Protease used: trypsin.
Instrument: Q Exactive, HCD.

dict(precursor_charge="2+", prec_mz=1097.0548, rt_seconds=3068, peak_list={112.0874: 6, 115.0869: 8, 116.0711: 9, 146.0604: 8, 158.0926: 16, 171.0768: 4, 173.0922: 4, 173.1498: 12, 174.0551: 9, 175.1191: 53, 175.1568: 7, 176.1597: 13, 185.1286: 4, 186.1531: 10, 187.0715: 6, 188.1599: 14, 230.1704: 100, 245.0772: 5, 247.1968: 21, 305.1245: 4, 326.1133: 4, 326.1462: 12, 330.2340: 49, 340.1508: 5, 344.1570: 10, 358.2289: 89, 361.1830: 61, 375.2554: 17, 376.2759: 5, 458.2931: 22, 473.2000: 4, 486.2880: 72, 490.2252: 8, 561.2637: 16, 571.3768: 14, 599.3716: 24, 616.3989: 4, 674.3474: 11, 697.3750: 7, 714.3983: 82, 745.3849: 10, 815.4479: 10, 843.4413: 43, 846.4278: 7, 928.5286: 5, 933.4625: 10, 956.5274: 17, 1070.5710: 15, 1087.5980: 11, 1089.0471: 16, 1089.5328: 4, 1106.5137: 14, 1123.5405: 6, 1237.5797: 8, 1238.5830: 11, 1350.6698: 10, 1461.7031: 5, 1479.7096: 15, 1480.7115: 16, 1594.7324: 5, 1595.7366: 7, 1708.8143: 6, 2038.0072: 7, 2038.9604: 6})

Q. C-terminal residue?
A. Residue: arginine (R).

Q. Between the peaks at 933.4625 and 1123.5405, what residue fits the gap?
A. The match is tryptophan (W) with oxidation to kynurenine: gap 190.0780, residue mass 190.0742.

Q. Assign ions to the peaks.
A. y1 +R = 175.12, y3 +GE = 361.18, y4 +E = 490.23, y5 +A = 561.26, y6 +L = 674.35, y7 +A = 745.38, y8 +T = 846.43, y9 +S = 933.46, y10 +W[Trp->Kynurenin] = 1123.54, y11 +N = 1237.58, y12 +L = 1350.67, y13 +E = 1479.71, y14 +D = 1594.73, b1 +[TMT6plex]-Q = 358.23, b2 +Q = 486.29, b3 +L = 599.37, b4 +D = 714.40, b5 +E = 843.44, b6 +L = 956.53, b7 +N = 1070.57, y1-NH3 = 158.09, y3-NH3 = 344.16, y4-NH3 = 473.20, y10-NH3 = 1106.51, y13-H2O = 1461.70, b4-NH3 = 697.38, a1 = 330.23, a2 = 458.29, a3 = 571.38, a5 = 815.45, a6 = 928.53, int. TA = 173.09, int. AL = 185.13, int. EG = 187.07, int. DE = 245.08, int. NW[Trp->Kynurenin] = 305.12, immonium R-NH3 = 112.09, cleaved tag = 230.17, y11 M+1 = 1238.58, y13 M+1 = 1480.71, y14 M+1 = 1595.74

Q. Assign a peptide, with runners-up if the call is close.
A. [TMT6plex]-QQLDELNW[Trp->Kynurenin]STALAEGER - 0.90

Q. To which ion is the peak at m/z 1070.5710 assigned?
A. m/z 1070.5710 is labelled b7, which refers to the first 7 residues (QQLDELN), charge 1+.

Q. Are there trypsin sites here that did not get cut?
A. No, none.